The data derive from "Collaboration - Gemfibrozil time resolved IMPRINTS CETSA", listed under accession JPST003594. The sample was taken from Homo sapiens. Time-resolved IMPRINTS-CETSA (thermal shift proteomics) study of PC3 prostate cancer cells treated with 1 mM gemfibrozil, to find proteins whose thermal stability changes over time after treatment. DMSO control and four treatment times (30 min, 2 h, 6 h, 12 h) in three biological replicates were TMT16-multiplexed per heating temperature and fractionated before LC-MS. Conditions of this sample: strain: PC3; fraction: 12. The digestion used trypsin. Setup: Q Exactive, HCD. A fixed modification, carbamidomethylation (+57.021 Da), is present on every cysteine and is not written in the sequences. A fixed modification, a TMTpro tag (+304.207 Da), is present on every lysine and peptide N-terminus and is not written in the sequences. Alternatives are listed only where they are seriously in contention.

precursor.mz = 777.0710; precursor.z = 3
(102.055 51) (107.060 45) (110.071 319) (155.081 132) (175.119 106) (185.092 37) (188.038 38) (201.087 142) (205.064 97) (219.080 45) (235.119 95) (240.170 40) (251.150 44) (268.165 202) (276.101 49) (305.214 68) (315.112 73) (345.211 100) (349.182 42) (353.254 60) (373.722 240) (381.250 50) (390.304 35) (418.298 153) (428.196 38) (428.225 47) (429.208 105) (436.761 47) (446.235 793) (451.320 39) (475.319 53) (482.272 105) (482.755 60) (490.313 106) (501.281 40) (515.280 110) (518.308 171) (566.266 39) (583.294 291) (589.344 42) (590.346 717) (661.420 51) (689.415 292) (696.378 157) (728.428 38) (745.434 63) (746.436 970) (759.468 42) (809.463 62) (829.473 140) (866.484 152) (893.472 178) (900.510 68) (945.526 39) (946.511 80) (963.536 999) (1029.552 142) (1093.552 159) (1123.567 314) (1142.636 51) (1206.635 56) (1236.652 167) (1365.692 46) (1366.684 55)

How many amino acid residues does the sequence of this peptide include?
19 residues long.

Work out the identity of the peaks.
175.12 y(1) +R
349.18 y(3) +SS
446.24 y(4) +P
583.29 y(5) +H
696.38 y(6) +L
809.46 y(7) +L
866.48 y(8) +G
963.54 y(9) +P
482.27 y(9)^2
1123.57 y(10) +C
1236.65 y(11) +L
1365.69 y(12) +E
418.30 b(1) +L
475.32 b(2) +G
590.35 b(3) +D
689.42 b(4) +V
746.44 b(5) +G
893.47 b(6) +M(ox)
1093.55 b(8) +AE
1206.64 b(9) +L
428.23 y(4)-H2O
429.21 y(4)-NH3
566.27 y(5)-NH3
945.53 y(9)-H2O
728.43 b(5)-H2O
829.47 b(6)-CH4SO
900.51 b(7)-CH4SO
1029.55 b(8)-CH4SO
1142.64 b(9)-CH4SO
390.30 a(1)
661.42 a(4)
155.08 internal-PG
185.09 internal-PS
201.09 internal-AE
205.06 internal-GM(ox)
219.08 internal-M(ox)A
235.12 internal-HP
251.15 internal-LH
268.17 internal-PGL
276.10 internal-GM(ox)A
315.11 internal-CPG
381.25 internal-PGLL
428.20 internal-LCPG
518.31 internal-PGLLH
102.06 imm(E)
110.07 imm(H)
305.21 intact tag
1366.68 y(12) M+1

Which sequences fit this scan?
LGDVGM(ox)AELCPGLLHPSSR
Confidence in the match: confident

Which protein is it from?
Ribonuclease inhibitor (RNH1, P13489), residues 239 to 257.

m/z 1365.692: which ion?
m/z 1365.692 is assigned as y(12), that is, the last 12 residues (ELCPGLLHPSSR), charge 1+.

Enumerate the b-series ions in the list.
b1, b2, b3, b4, b5, b6, b8 and b9.